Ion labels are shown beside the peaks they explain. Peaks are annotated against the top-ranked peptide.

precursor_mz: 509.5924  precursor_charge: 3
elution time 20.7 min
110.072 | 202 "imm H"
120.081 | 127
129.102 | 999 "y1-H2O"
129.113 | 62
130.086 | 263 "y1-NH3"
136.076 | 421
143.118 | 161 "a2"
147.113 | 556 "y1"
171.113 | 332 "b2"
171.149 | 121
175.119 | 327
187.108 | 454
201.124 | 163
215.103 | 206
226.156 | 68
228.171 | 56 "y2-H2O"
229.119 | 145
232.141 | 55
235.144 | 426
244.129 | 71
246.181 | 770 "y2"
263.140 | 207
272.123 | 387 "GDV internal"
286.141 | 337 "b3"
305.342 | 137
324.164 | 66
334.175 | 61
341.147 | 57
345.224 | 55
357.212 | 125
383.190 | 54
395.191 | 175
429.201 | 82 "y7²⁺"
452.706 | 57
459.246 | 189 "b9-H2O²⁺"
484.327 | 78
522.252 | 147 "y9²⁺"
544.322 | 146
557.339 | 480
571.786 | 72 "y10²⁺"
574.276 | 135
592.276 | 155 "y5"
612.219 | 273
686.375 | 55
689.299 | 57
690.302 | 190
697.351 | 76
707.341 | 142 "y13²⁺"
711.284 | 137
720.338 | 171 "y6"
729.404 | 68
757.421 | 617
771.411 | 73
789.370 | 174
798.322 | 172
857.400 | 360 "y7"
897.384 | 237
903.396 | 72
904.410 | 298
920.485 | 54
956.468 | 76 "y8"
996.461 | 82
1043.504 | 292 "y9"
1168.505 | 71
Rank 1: LGDVVSVHQCQDVK
Probability: 99%
Runners-up: none close
Modifications: none | Formula: C64H107N19O22S | Calculated monoisotopic mass: 1525.7559 Da | Order not shown by the fragments: C10-D12

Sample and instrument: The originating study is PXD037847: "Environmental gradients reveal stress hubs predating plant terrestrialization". Conditions of this sample: organism: Mesotaenium endlicherianum; medium: Woods Hole medium; time: 23 days growth; setting: 22 °C, 70-80 µmol photons m-2 s-1. Cleavage enzyme: trypsin. MS2 spectra: HCD, acquired on Q Exactive HF.